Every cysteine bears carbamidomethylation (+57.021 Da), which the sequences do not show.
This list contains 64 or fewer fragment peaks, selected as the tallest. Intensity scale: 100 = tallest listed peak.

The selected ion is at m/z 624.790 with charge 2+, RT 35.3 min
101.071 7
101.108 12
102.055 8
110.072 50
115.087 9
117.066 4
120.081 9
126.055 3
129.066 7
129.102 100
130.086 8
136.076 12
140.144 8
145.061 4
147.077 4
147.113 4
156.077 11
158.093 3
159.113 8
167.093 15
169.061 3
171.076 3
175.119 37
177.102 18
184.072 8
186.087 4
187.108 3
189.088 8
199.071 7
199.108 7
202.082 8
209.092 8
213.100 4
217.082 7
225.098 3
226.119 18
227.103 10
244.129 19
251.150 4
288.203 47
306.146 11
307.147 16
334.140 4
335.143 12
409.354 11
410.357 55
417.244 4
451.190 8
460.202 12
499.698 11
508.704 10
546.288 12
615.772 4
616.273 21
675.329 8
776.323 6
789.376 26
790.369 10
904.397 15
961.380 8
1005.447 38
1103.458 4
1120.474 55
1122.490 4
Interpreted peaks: 175.12: y1 +R | 288.20: y2 +I | 417.24: y3 +E | 546.29: y4 +E | 675.33: y5 +E | 789.38: y6 +N | 904.40: y7 +D | 1005.45: y8 +T | 1120.47: y9 +D | 244.13: b2 +KD | 460.20: b4 +TD | 961.38: b8 | 158.09: y1-17 | 1103.46: y9-17 | 226.12: b2-18 | 227.10: b2-17 | 101.11: a1 | 616.27: precursor-17^2 | 189.09: int DT-28 | 199.07: int DT-18 | 217.08: int DT | 102.06: Imm-E
Peptide call: KDTDNEEEIR
Estimated confidence: 0.99
Formula: C49H81N15O23 | Monoisotopic mass: 1247.5630 Da | Explained intensity: 43% | Bonds covered: 9 of 9 | From protein: Calmodulin-like protein 3 (CALML3, P27482) | Residues: 78-87 | Cleavage: one end was not made by the enzyme

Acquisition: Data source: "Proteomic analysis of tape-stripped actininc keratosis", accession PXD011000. The material is from Homo sapiens. Sample details: material: skin stratum corneum (tape strip); clinical group: actinic keratosis lesion. Protease for the digest: trypsin. The instrument was Q Exactive, and the fragmentation method was HCD.